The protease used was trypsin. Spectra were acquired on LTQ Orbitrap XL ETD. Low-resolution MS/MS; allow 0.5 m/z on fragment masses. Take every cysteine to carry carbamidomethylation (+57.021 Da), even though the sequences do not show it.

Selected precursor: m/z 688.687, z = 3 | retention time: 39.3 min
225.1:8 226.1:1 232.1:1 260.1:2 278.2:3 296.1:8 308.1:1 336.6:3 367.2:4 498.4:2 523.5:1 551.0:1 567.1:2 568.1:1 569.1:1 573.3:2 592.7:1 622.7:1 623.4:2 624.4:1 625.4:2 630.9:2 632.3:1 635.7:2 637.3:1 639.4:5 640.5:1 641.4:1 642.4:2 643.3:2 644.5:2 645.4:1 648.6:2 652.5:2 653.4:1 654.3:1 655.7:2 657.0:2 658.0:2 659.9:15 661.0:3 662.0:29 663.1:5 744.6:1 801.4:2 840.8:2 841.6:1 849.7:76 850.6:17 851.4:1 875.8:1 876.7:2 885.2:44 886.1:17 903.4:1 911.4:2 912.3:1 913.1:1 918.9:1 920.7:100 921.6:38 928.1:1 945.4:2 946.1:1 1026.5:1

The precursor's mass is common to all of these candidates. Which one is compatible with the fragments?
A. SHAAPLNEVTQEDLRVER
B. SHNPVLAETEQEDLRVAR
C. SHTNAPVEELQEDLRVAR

Option A.

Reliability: 0.99
Ions assigned:
y16 2+ 920.7
y14 2+ 849.7
y15 2+ 885.2
y17 3+ 659.9
b2 225.1
b3 296.1
b12 2+ 639.4
b4 367.2
b3-H2O 278.2
y9 2+ 573.3